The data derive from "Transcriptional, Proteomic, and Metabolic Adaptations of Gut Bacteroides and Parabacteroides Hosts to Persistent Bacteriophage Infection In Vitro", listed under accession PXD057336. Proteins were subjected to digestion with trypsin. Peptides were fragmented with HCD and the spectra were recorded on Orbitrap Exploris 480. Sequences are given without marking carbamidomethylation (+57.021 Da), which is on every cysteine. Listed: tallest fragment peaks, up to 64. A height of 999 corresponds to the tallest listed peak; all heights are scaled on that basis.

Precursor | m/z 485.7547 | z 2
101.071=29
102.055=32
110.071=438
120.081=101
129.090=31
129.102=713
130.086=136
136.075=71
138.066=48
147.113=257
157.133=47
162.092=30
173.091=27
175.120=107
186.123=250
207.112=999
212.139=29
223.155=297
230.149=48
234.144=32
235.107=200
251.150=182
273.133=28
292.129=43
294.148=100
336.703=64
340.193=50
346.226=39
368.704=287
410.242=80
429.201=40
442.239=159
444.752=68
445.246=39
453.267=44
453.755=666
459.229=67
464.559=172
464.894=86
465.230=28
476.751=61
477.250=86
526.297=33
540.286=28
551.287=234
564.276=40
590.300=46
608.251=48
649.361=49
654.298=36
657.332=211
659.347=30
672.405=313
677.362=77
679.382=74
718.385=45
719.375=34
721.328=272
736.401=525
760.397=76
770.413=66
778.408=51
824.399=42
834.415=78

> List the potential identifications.
SFGKGSIM[Oxidation]K [0.99]

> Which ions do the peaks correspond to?
imm. F: 120.081
y1-H2O+: 129.102
y1-NH3+: 130.086
y1+: 147.113
internal-GK: 186.123
a2+: 207.112
y2-CH4SO+: 230.149
b2+: 235.107
b3+: 292.129
y2+: 294.148
y7-CH4SO++: 336.703
y6++: 340.193
y7++: 368.704
y8-CH4SO++: 410.242
y8++: 442.239
prec-CH4SO++: 453.755
b5-H2O+: 459.229
prec-H2O++: 476.751
b5+: 477.250
y5+: 551.287
b6+: 564.276
b7-H2O+: 659.347
y7-CH4SO+: 672.405
b7+: 677.362
y6+: 679.382
y7-H2O+: 718.385
y7-NH3+: 719.375
y7+: 736.401
b8-CH4SO+: 760.397
b8+: 824.399